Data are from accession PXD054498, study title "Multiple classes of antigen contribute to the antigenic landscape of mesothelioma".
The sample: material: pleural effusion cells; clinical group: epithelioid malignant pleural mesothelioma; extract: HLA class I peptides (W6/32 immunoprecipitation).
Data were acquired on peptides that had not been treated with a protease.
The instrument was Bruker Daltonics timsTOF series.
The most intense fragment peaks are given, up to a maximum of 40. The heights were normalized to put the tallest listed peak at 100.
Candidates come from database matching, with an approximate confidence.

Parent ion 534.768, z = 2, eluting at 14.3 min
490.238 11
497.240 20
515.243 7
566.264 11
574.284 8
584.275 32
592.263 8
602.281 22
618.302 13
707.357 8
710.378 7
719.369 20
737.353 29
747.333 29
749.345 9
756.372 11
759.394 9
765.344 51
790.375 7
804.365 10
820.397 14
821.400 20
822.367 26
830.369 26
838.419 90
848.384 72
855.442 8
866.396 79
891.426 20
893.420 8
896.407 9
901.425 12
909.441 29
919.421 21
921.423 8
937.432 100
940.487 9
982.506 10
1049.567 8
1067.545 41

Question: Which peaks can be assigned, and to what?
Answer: 710.378: y6, 838.419: y7, 515.243: b4, 602.281: b5, 765.344: b6, 866.396: b7, 937.432: b8, 820.397: y7-18, 821.400: y7-17, 497.240: b4-18, 584.275: b5-18, 747.333: b6-18, 848.384: b7-18, 919.421: b8-18, 574.284: a5, 737.353: a6, 909.441: a8

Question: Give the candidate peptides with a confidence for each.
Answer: ETQRSYTAL, secure

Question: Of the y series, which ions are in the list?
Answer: y6 and y7.

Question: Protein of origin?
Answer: GTPase IMAP family member 2 (GIMAP2, Q9UG22), residues 248 to 256.